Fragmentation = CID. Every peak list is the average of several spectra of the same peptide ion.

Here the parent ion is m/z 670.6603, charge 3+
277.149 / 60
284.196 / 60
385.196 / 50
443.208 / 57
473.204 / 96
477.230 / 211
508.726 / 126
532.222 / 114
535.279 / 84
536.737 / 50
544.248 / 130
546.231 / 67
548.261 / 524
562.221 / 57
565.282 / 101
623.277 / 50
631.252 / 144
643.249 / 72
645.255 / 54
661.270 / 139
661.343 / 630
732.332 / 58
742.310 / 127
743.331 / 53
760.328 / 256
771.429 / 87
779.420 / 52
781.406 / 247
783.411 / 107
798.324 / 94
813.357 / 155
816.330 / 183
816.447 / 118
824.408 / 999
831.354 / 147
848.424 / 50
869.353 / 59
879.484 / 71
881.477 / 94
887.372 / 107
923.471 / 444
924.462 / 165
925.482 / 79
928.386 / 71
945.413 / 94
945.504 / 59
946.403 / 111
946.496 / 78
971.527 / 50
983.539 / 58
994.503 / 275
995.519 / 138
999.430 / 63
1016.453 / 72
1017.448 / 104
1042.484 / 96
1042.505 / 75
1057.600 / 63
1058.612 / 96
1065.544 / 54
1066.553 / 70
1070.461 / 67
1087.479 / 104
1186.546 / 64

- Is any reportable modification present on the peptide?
  Nope.

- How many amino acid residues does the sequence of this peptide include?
  Length: 20 residues.

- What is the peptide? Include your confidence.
  #1 TVTEDDVANAAVYLASDAGK (near certain, 99%)

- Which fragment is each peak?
  y5 = 477.23, y6 = 548.26, y7 = 661.34, y8 = 824.41, y9 = 923.47, y10 = 994.50, y11 = 1065.54, b5 = 546.23, b6 = 661.27, b7 = 760.33, b8 = 831.35, b9 = 945.41, b10 = 1016.45, b11 = 1087.48, b12 = 1186.55, b6-H2O = 643.25, b7-H2O = 742.31, b8-H2O = 813.36, b9-NH3 = 928.39, b10-NH3 = 999.43, b11-NH3 = 1070.46, a7 = 732.33, int(YL) = 277.15, y9 iso1 = 924.46, b9 iso1 = 946.40, y10 iso1 = 995.52, y11 iso1 = 1066.55

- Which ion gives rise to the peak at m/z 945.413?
  m/z 945.413 corresponds to b9, i.e. the first 9 residues (TVTEDDVAN), charge 1+.